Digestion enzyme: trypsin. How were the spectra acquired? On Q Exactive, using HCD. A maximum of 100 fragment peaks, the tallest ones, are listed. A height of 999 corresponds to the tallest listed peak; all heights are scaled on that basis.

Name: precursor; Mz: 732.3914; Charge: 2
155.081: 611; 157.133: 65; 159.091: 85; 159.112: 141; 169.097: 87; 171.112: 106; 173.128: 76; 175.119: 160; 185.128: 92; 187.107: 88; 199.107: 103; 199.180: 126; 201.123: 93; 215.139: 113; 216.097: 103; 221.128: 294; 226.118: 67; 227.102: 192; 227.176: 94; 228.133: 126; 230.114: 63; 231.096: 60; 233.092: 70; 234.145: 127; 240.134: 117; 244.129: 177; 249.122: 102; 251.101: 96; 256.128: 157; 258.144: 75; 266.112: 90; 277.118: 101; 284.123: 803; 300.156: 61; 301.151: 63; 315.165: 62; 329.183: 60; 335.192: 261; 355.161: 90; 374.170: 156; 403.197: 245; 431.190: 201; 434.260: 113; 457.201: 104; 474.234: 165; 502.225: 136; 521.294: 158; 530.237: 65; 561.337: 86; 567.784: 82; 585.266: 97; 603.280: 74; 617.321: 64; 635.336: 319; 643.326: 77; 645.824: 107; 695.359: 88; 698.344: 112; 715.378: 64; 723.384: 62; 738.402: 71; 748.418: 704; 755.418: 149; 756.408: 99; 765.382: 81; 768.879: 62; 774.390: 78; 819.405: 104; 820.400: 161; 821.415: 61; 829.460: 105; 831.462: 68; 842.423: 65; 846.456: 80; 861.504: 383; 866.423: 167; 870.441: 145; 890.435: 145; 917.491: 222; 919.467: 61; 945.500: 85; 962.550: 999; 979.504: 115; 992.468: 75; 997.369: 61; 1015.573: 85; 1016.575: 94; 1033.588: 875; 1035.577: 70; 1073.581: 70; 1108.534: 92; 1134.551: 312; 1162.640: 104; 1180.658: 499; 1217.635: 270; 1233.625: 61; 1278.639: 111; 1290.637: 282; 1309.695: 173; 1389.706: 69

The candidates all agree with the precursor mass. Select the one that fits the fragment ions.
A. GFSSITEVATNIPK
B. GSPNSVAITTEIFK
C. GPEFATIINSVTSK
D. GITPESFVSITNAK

Best fit: C
A count of matched b and y ions gives 1 for A, 1 for B, 16 for C and 1 for D.

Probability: 0.99
Ion assignments: y9 962.550, y10 1033.588, b3 284.123, y7 748.418, b2 155.081, y11 1180.658, y8 861.504, y6 635.336, y3 335.192, a4 403.197, b4 431.190, internal PE 227.102, y12 1309.695, a5 474.234, y5 521.294, a3 256.128, internal PEF 374.170, internal SV-CO 159.112, b5 502.225, y2 234.145, internal IN 228.133, internal II-CO 199.180, y4 434.260, internal TI 215.139, b7-H2O 698.344, y11-H2O 1162.640, internal PE-CO 199.107, internal EF-CO 249.122, internal EF 277.118, b6-H2O 585.266, internal II 227.176, y10-H2O 13C 1016.575, internal VT 201.123, b3-H2O 266.112, internal SV 187.107, y13-NH3++ 695.359, internal SV-H2O 169.097, y10-H2O 1015.573, internal VT-CO 173.128, b6 603.280, y6-H2O 617.321, internal NSV 301.151, internal INS 315.165, prec-H2O++ 723.384